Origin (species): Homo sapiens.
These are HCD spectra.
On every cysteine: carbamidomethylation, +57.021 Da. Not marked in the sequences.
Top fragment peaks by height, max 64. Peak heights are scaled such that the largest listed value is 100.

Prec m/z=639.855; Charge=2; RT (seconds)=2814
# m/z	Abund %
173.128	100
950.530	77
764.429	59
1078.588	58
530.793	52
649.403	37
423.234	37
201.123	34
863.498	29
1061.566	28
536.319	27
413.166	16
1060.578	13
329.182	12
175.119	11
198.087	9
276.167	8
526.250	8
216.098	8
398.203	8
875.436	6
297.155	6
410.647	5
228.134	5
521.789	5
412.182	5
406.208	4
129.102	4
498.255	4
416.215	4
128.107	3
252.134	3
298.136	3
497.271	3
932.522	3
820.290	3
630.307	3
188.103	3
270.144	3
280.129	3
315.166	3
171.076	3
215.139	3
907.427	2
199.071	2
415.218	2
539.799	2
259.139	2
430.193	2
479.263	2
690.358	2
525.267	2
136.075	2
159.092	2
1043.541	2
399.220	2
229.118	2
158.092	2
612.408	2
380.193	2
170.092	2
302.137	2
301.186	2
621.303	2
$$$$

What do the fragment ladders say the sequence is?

The precursor ion (m/z 639.855, charge 2+) has a neutral mass of 1277.695 Da.

y series, read from the C-terminus, starting from water plus a proton (19.018):
y1 175.119: +156.101 = R
y2 276.167: +101.048 = T
y3 423.234: +147.067 = F
y4 536.319: +113.085 = L/I
y5 649.403: +113.084 = L/I
y6 764.429: +115.026 = D
y7 863.498: +99.069 = V
y8 950.530: +87.032 = S
y9 1078.588: +128.058 = Q
Between the last y ion and the whole peptide (MH+): 200.11 = a mass that would fit L/I + S, or T + V

In the b series, reading runs from the N-terminus and begins at a proton (1.007):
b2 201.123: +200.116 = a mass that would fit L/I + S, or T + V
b3 329.182: +128.059 = Q
b4 416.215: +87.033 = S
b6 630.307: +214.092 = a mass that would fit D + V

These singly charged ions give only part of the sequence: <gap 200.116>QSVDLLFTR. L is written for L/I.

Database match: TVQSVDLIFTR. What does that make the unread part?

TV accounts for the 200.116 gap (calc. 200.116).
The peptide's calculated mass is 1277.698 Da.

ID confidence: 99%
Matched peaks: 175.119 [y1] | 276.167 [y2] | 423.234 [y3] | 536.319 [y4] | 649.403 [y5] | 764.429 [y6] | 863.498 [y7] | 950.530 [y8] | 1078.588 [y9] | 539.799 [y9^2+] | 201.123 [b2] | 329.182 [b3] | 416.215 [b4] | 630.307 [b6] | 158.092 [y1-NH3] | 259.139 [y2-NH3] | 406.208 [y3-NH3] | 932.522 [y8-H2O] | 1060.578 [y9-H2O] | 1061.566 [y9-NH3] | 530.793 [y9-H2O^2+] | 398.203 [b4-H2O] | 497.271 [b5-H2O] | 498.255 [b5-NH3] | 173.128 [a2] | 301.186 [a3] | 188.103 [int QS-CO] | 198.087 [int QS-H2O] | 216.098 [int QS] | 228.134 [int VQ] | 229.118 [int DL] | 297.155 [int VQS-H2O] | 302.137 [int SVD] | 315.166 [int VQS] | 415.218 [int SVDL] | 430.193 [int QSVD]